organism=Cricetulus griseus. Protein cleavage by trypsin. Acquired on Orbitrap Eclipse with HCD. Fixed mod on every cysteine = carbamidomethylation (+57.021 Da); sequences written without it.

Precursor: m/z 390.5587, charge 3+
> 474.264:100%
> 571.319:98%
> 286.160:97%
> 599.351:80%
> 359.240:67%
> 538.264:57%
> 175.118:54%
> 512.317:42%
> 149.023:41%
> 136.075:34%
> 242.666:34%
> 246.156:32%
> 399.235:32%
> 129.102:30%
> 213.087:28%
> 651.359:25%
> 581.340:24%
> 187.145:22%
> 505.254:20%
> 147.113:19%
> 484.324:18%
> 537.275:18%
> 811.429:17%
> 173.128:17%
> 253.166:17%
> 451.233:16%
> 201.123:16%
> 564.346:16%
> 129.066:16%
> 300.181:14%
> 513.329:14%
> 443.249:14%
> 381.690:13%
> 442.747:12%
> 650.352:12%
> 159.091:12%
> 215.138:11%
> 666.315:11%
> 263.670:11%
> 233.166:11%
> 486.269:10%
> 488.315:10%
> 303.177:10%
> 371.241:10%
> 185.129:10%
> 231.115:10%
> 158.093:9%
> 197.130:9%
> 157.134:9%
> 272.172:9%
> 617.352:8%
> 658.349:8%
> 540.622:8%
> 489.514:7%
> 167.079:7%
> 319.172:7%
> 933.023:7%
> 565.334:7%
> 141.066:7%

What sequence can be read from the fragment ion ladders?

The precursor at m/z 390.5587, charge 3+, has a neutral mass of 1168.654 Da.

In the y series, reading runs from the C-terminus and begins at water plus a proton (19.018):
y1 175.118: +156.100 = R
y2 246.156: +71.038 = A
y3 359.240: +113.084 = L/I
y4 474.264: +115.024 = D
y5 571.319: +97.055 = P
y6 658.349: +87.030 = S
Gap from the last y ion to MH+: 511.31 = residues left unassigned

The b series is read from the N-terminus and starts from a proton (1.007):
b ion 399.235: +398.228 = residues left unassigned
b ion 512.317: +113.082 = L/I
b ion 599.351: +87.034 = S
b ion 811.429: +212.078 = perhaps D + P (order unknown)
Last b ion to whole peptide (MH+, less water): 340.22 = residues left unassigned

These steps get as far as [398.228 Da]LSPDLAR, leaving the gaps open. L is written for L/I.

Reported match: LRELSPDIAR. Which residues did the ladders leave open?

- LRE: calculated 398.228, observed 398.228
Its calculated mass is 1168.656 Da, and the precursor gives 1168.654.

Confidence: 99%
What each peak is: 157.134: internal-IA-CO, 158.093: y1-NH3, 173.128: internal-LS-CO, 175.118: y1, 185.129: internal-IA, 201.123: internal-LS, 213.087: internal-PD, 246.156: y2, 253.166: b2-NH3, 286.160: y5++, 300.181: b5++, 359.240: y3, 371.241: a3, 399.235: b3, 474.264: y4, 484.324: a4, 486.269: internal-RELS, 512.317: b4, 571.319: y5, 581.340: b5-H2O, 599.351: b5, 658.349: y6, 811.429: b7